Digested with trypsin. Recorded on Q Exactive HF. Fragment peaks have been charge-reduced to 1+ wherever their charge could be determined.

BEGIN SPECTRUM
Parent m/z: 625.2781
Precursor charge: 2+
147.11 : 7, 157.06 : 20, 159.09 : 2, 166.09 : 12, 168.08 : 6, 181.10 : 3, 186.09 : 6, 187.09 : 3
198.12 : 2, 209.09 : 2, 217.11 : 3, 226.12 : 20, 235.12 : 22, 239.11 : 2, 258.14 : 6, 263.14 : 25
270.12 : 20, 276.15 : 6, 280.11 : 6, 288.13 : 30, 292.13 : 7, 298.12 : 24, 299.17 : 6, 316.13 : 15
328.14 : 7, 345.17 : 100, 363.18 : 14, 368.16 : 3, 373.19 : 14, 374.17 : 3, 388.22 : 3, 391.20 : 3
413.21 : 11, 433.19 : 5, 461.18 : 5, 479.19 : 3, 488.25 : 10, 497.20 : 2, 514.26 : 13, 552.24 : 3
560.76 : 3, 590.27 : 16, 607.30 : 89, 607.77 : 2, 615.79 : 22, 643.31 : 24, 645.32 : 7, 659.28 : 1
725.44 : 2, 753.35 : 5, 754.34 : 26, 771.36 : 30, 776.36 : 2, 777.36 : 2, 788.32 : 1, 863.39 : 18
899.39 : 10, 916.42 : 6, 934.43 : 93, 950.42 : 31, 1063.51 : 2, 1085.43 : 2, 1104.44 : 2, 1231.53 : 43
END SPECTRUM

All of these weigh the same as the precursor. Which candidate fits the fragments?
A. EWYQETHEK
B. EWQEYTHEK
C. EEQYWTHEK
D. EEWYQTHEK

Answer: A (EWYQETHEK). Compare the matched b and y ions: 10 for A, 7 for B, 6 for C and 5 for D.

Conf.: high, 99%
Peak assignments: y(1) at 147.11, y(2) at 276.15, y(3) at 413.21, y(4) at 514.26, y(5) at 643.31, y(6) at 771.36, y(7) at 934.43, y(8)^2+ at 560.76, b(2) at 316.13, b(3) at 479.19, y(2)-H2O at 258.14, y(6)-H2O at 753.35, y(6)-NH3 at 754.34, y(7)-H2O at 916.42, y(8)-NH3^2+ at 552.24, b(2)-H2O at 298.12, b(3)-H2O at 461.18, b(8)-H2O at 1085.43, a(2) at 288.13, int(ETH) at 368.16, int(ETHE) at 497.20, Imm-W at 159.09